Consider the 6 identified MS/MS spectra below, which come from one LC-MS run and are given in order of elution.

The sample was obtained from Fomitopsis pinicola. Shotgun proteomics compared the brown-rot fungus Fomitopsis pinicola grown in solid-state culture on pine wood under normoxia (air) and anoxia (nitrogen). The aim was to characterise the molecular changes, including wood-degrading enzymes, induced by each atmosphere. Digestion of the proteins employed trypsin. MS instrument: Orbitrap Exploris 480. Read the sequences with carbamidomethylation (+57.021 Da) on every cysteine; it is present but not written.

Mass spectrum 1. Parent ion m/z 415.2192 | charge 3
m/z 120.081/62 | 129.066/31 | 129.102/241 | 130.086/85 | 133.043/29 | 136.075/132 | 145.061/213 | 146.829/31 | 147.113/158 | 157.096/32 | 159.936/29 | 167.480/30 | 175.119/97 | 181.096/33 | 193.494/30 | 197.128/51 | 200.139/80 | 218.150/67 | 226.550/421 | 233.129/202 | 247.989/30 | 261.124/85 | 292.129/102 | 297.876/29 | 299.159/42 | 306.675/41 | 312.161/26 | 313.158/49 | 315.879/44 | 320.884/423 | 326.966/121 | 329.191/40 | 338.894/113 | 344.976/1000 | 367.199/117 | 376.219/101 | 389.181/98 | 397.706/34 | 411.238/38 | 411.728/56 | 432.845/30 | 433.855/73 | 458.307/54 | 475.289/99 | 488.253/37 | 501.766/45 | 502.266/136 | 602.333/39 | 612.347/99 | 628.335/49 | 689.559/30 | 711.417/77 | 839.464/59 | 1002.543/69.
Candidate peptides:
- GSPYQVHVSAAK (prob. 0.99)
Annotated peaks:
y_1-H2O+	129.102
b_2+	145.061
y_1+	147.113
imm. Y	136.075
y_10+++	367.199
y_4+	376.219
y_5+	475.289
y_6+	612.347
int PYQ	389.181
y_1-NH3+	130.086
y_2-H2O+	200.139
y_7+	711.417
y_9+	1002.543
y_2+	218.150
y_8+	839.464
y_8-NH3++	411.728
y_9++	501.766
y_6++	306.675
y_8-H2O++	411.238
int PYQV	488.253

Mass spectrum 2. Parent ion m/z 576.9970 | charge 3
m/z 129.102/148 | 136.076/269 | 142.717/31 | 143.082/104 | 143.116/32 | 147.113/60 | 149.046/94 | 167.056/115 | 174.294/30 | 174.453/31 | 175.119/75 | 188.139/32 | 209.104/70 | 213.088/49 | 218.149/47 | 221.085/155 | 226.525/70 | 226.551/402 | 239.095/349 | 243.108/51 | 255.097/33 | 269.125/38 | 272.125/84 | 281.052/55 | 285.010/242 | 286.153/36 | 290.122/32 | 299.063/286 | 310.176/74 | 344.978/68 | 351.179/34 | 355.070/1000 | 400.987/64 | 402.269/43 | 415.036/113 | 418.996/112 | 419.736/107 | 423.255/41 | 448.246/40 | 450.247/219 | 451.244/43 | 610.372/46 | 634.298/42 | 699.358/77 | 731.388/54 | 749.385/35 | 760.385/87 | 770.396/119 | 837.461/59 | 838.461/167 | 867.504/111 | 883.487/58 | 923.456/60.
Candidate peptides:
- HAAAVPTTISAVHALAAK (prob. 0.90)
Annotated peaks:
b_5+	450.247
y_1-H2O+	129.102
y_9+	867.504
b_2+	209.104
y_1+	147.113
b_8-H2O+	731.388
y_2+	218.149
y_6+	610.372
y_4+	402.269
b_8+	749.385
b_4+	351.179

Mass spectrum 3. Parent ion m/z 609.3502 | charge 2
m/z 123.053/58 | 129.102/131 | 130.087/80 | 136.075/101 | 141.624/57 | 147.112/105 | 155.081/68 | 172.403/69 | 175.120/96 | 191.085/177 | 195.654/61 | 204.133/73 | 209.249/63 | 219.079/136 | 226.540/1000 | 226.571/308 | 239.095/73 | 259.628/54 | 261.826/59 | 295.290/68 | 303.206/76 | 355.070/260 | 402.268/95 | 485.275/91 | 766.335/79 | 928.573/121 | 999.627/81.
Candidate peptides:
- M[Oxidation]AASNVLIVGVK (prob. 0.90)
Annotated peaks:
a_2+	191.085
b_2+	219.079
y_1-H2O+	129.102
y_9+	928.573
y_1+	147.112
y_4+	402.268
y_10+	999.627
y_1-NH3+	130.087
y_3+	303.206
b_2-CH4SO+	155.081

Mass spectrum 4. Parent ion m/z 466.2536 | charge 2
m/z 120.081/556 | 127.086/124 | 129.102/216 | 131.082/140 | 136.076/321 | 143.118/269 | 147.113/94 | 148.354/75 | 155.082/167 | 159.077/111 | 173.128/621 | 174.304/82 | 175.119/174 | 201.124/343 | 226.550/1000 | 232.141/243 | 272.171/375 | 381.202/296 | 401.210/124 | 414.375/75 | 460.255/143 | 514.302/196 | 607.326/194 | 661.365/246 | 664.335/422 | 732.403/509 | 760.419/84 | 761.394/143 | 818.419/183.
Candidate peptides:
- IGPGFLDGR (prob. 0.99)
Annotated peaks:
imm. F	120.081
y_6+	664.335
y_7++	381.202
a_2+	143.118
y_2+	232.141
y_5+	607.326
y_8+	818.419
y_1+	175.119
y_7+	761.394
y_4+	460.255

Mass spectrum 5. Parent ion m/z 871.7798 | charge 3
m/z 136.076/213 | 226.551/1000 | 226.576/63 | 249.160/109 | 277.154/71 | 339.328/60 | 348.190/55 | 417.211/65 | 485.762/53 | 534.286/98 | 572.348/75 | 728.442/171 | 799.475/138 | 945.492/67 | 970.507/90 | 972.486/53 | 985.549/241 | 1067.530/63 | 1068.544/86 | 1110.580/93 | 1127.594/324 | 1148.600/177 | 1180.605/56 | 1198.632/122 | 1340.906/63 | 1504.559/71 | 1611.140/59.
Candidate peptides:
- AVGM[Oxidation]GRPFLYAQSAYGEAGVVQAVR (prob. 0.90)
Annotated peaks:
imm. Y	136.076
y_11+	1148.600
y_7+	728.442
y_8+	799.475
y_5+	572.348
b_9+	945.492
int LYA	348.190

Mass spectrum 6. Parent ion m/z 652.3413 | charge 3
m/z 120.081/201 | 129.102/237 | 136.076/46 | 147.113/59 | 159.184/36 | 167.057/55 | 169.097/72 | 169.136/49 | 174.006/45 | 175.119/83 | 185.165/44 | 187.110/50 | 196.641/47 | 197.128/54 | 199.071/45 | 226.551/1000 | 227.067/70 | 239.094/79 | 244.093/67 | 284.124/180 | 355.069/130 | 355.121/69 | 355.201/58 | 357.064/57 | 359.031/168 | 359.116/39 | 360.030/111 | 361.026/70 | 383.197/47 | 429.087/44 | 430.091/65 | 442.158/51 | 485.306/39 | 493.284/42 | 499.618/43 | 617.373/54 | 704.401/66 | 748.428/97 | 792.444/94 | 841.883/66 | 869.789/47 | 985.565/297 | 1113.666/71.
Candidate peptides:
- EDQSPADVKPALSSLLER (prob. 0.90)
Annotated peaks:
y_9+	985.565
int PAD	284.124
y_14++	748.428
y_1+	175.119
y_10+	1113.666
b_2-H2O+	227.067
b_3-H2O+	355.121
y_6+	704.401
y_5+	617.373
b_4-H2O+	442.158
y_9++	493.284